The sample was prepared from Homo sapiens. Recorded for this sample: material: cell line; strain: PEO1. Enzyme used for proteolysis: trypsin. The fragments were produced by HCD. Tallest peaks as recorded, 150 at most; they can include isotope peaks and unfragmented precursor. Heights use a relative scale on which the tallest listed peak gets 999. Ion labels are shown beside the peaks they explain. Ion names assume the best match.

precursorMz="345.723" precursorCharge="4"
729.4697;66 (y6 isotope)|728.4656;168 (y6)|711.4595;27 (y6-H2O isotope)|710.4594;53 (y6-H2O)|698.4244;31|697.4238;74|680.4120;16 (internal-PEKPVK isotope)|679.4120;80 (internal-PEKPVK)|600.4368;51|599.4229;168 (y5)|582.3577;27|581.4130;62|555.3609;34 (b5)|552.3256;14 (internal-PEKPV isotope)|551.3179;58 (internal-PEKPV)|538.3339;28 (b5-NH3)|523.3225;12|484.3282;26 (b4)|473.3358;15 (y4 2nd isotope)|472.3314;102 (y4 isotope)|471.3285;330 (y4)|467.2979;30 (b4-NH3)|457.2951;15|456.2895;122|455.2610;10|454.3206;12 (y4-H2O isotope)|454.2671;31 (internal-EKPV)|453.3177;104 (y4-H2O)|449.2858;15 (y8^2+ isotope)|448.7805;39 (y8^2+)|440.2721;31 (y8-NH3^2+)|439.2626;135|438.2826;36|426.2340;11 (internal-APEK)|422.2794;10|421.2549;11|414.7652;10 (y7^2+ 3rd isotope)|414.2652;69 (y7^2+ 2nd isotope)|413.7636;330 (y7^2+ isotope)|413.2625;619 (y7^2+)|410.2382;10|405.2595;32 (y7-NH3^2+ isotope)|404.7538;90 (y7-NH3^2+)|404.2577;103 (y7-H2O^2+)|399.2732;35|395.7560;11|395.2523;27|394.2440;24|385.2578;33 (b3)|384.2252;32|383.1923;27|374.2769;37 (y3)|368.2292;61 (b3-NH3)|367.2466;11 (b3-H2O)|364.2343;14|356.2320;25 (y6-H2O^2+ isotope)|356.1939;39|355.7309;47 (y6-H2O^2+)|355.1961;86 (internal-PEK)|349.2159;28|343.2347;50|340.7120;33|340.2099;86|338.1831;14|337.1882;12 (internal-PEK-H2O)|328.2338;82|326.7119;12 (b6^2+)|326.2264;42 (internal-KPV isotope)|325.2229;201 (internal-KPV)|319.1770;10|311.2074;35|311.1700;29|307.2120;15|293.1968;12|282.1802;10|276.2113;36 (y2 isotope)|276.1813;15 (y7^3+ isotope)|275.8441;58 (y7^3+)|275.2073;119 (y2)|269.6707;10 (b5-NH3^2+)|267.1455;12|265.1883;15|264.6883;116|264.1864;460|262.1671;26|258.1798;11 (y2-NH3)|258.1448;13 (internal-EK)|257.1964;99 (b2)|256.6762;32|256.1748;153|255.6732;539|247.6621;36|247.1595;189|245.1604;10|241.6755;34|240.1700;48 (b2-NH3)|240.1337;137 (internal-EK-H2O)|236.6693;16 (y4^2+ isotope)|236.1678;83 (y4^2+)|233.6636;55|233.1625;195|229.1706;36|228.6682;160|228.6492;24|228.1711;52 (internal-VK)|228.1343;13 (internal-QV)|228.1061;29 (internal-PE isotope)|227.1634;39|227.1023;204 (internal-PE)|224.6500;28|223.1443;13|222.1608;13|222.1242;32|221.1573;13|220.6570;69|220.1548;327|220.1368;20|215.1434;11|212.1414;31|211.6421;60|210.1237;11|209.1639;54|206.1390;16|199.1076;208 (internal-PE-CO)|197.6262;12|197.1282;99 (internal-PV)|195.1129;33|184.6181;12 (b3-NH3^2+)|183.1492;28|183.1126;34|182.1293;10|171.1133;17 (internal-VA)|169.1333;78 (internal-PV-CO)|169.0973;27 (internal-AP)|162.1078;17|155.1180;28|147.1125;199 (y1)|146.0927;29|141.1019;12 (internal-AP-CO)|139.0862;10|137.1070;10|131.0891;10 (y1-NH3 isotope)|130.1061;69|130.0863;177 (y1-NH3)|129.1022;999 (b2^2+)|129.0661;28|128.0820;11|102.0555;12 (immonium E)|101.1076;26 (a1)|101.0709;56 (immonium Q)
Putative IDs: {"KKQVAPEKPVKK": "99%"}
Monoisotopic mass: 1378.8660 Da; Matched intensity: 59%; Bonds covered: 10 of 11; Organism: Homo sapiens